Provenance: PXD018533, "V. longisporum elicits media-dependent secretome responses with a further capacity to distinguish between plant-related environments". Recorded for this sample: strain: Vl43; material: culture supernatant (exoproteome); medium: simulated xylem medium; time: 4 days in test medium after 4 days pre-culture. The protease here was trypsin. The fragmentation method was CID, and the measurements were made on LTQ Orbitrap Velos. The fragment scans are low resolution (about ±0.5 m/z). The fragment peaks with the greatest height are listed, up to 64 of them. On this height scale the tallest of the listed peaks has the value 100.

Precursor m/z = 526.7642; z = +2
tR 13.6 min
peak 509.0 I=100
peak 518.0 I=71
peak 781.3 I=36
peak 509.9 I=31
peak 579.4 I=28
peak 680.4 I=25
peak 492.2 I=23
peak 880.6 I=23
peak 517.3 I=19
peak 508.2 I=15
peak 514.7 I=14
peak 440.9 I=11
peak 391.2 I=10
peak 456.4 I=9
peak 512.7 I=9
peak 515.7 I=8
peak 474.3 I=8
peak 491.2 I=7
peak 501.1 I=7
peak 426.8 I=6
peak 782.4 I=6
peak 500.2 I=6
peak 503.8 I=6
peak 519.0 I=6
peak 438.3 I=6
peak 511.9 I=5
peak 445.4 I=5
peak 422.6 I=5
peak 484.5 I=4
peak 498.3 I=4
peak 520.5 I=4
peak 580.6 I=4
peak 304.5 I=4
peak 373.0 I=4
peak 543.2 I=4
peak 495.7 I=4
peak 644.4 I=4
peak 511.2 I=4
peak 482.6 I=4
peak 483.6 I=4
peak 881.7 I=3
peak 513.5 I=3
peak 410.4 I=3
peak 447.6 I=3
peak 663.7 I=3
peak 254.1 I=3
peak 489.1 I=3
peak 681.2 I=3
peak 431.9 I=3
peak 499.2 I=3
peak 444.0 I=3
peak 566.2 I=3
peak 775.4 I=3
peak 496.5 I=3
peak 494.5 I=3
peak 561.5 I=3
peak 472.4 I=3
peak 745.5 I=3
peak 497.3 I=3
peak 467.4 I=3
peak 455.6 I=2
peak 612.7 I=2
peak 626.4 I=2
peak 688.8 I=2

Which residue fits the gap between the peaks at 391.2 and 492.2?
Observed 101.0, residue mass 101.0, matched to threonine (T).

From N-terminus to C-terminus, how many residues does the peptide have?
Residue count: 10.

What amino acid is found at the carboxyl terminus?
Arginine [R].

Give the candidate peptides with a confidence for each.
ATVTTSTSER
How sure: 99%

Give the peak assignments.
  518.0 precursor-H2O²⁺
  781.3 y7
  579.4 y5
  680.4 y6
  492.2 y4
  880.6 y8
  440.9 y8²⁺
  391.2 y3
  456.4 b5-H2O
  782.4 y7 iso1
  580.6 y5 iso1
  543.2 b6-H2O
  644.4 b7-H2O
  881.7 y8 iso1
  254.1 b3-H2O
  681.2 y6 iso1

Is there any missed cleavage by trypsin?
There are none.